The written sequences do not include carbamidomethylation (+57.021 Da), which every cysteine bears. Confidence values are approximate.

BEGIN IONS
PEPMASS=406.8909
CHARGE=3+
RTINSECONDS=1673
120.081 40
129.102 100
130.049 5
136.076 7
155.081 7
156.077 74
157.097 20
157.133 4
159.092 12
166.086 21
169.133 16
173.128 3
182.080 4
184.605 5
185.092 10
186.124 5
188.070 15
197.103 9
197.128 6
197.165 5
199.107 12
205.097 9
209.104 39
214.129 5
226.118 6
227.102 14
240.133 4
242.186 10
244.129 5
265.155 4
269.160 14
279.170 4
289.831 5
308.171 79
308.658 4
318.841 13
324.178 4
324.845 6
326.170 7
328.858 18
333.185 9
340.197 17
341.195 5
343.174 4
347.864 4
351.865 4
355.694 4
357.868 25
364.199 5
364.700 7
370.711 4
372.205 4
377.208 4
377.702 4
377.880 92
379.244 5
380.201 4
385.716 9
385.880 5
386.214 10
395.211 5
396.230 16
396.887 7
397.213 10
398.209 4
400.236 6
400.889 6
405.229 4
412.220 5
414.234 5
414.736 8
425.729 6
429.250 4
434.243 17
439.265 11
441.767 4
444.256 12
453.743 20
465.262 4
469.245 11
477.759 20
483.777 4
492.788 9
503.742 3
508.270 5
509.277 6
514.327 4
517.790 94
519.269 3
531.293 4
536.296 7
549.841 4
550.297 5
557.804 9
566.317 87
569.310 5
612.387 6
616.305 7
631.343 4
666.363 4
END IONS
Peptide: SPKDRVRDVF (prob. 99%)
Modifications: none | Precursor error: -0.7 ppm | Matched intensity: 35% | Backbone bonds with an ion: 6 of 9 | Measured neutral mass: 1217.651 Da
Identified fragments:
120.081	immonium F
157.097	b3^2
166.086	y1
185.092	b2
265.155	y2
377.880	y9^3
396.230	y6^2
400.889	prec-H2O^3
453.743	y7^2
469.245	b8-NH3^2
477.759	b8^2
509.277	y8-NH3^2
517.790	y8^2
557.804	y9-NH3^2
566.317	y9^2

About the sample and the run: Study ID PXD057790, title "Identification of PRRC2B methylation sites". Sample origin: Homo sapiens. Sample conditions: strain: HEK 293T; extract: chymotrypsin digest. The protein sample was treated with chymotrypsin for digestion. Instrument and fragmentation method: Q Exactive, HCD.